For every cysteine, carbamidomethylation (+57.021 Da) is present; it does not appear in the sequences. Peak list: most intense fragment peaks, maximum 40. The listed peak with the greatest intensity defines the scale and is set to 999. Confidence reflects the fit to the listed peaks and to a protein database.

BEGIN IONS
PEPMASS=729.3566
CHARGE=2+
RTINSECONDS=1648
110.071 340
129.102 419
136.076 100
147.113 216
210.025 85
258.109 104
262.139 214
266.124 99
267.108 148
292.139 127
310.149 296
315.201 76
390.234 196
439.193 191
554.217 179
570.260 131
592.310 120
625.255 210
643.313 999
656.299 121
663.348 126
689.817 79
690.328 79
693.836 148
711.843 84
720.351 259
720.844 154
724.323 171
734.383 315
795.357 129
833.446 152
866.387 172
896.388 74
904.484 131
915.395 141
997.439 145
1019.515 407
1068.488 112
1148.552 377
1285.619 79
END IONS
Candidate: ATHEDAVAAMAKDK
Estimated probability: 0.99
Other candidates: none close
Mods: none | Monoisotopic mass: 1456.6980 Da | Precursor error: +0.4 ppm | Share of listed intensity explained: 86% | Bonds covered: 13 of 13 | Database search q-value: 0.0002 | From protein: Heterogeneous nuclear ribonucleoprotein H2 (HNRNPH2, P55795) | Organism: Homo sapiens | Neutral mass: 1456.699 Da | Peptide ends: one end was not made by the enzyme
Peaks accounted for: 147.113 is y1 | 262.139 is y2 | 390.234 is y3 | 592.310 is y5 | 663.348 is y6 | 734.383 is y7 | 833.446 is y8 | 904.484 is y9 | 1019.515 is y10 | 1148.552 is y11 | 1285.619 is y12 | 643.313 is y12^2 | 693.836 is y13^2 | 310.149 is b3 | 439.193 is b4 | 554.217 is b5 | 625.255 is b6 | 724.323 is b7 | 795.357 is b8 | 866.387 is b9 | 997.439 is b10 | 1068.488 is b11 | 656.299 is b13^2 | 129.102 is y1-H2O | 292.139 is b3-H2O | 720.351 is p-H2O^2 | 720.844 is p-NH3^2 | 267.108 is int HE | 110.071 is immonium H

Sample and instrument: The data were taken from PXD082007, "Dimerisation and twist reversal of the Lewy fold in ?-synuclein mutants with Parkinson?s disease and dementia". Source organism: Homo sapiens. Sample conditions: material: brain; extract: sarkosyl-insoluble fraction; method: label-free LC-MS/MS, Q Exactive Plus. Peptides were produced with trypsin as the protease. Spectra were acquired by HCD fragmentation.